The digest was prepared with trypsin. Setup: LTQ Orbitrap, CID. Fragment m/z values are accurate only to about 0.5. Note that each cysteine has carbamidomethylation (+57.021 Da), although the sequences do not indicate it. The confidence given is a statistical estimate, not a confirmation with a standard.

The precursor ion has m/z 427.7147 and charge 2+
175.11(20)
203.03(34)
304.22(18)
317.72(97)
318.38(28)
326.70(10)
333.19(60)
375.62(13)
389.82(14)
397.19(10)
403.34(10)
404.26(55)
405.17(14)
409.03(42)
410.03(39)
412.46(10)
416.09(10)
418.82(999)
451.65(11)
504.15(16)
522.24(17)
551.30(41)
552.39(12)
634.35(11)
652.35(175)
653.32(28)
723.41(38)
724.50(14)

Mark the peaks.
333.19 = y3 +GTR, 404.26 = y4 +A, 652.35 = y6 +TF, 723.41 = y7 +A, 203.03 = b2 +MA, 522.24 = b5 +TFA, 317.72 = y6-18^2+, 418.82 = p-18^2+, 405.17 = y4 iso1, 653.32 = y6 iso1, 724.50 = y7 iso1

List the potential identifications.
MATFAGTR
Match probability: 0.99
Could also be: n/a